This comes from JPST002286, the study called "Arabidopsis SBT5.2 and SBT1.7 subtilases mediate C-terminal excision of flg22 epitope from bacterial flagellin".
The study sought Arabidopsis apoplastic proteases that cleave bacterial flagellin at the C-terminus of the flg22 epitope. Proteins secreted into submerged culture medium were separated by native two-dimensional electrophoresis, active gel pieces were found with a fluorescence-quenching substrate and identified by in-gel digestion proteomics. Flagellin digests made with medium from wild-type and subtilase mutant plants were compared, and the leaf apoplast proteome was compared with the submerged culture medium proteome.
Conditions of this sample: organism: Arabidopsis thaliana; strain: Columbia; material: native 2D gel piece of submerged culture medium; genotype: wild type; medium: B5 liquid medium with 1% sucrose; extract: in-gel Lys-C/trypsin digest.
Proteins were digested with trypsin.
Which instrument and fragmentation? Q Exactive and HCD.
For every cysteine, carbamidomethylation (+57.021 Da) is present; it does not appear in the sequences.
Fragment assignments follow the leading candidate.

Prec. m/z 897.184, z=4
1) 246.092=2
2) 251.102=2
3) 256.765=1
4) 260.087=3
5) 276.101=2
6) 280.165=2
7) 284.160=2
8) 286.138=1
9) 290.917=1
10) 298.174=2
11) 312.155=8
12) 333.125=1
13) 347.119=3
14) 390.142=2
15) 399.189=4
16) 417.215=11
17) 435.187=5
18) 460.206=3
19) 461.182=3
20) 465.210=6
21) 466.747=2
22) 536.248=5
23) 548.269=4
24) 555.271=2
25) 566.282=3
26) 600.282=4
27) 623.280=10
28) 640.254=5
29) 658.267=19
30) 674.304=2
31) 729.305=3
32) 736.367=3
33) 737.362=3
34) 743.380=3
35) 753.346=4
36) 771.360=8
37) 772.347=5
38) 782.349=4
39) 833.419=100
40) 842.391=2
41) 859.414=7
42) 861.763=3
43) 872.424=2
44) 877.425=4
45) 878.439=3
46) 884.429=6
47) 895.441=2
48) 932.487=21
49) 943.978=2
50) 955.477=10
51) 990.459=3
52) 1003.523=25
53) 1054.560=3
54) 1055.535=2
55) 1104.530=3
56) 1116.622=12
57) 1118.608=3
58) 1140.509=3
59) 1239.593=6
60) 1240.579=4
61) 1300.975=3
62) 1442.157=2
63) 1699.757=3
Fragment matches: 465.210 (y_4) | 536.248 (y_5) | 623.280 (y_6) | 736.367 (y_7) | 833.419 (y_8) | 417.215 (y_8++) | 932.487 (y_9) | 466.747 (y_9++) | 1003.523 (y_10) | 943.978 (y_19++) | 251.102 (b_2) | 566.282 (b_5) | 782.349 (b_7) | 895.441 (b_8) | 1239.593 (b_11) | 1699.757 (b_16) | 435.187 (b_4-H2O) | 548.269 (b_5-H2O) | 877.425 (b_8-H2O) | 246.092 (int(MN)) | 260.087 (int(SGD)) | 276.101 (int(AM(ox)G)) | 280.165 (int(PLS-H2O)) | 286.138 (int(GDI)) | 298.174 (int(PLS)) | 312.155 (int(PDV)) | 333.125 (int(NAM(ox))) | 347.119 (int(SSGD)) | 390.142 (int(NAM(ox)G)) | 399.189 (int(PDVS)) | 600.282 (int(PLSACA))
Interpretation: YSTTITDLMNVNAM(ox)GAPDVSSGDILAVPLSACASK (90%)
Mods: oxidation on M14 | Chemical formula: C151H249N39O55S3 | Source protein: LysM domain-containing GPI-anchored protein 1 (LYM1, Q93ZH0) | Residues: 193-227 | Order not fixed by the main ion series: Y1-S2, T3-I5, T6-D7, M9-V11, N12-A16, P17-L25, C32-K35